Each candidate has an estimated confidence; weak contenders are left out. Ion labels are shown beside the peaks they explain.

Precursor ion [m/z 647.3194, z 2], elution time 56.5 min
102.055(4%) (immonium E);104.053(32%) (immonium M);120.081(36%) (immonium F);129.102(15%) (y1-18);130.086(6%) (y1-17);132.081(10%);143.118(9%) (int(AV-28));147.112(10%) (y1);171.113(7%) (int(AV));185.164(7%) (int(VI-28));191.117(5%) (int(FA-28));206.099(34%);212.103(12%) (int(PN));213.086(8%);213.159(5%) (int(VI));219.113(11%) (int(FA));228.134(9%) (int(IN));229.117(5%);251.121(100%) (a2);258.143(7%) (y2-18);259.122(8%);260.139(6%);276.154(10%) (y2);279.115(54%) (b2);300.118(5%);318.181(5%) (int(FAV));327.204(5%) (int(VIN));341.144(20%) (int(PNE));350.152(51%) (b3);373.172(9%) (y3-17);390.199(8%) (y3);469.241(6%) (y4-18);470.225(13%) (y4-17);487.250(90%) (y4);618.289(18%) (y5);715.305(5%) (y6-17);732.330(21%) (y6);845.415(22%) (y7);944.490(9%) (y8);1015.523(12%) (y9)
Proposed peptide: MFAVINMPNEK
Match confidence: high, 99%
PTMs: none | Precursor mass error: -1.1 ppm | Explained intensity: 89%

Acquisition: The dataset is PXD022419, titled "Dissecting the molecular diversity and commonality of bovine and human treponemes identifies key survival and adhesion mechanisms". Conditions of this sample: material: cell pellet. Digestion was done with trypsin. Spectrometer: Q Exactive.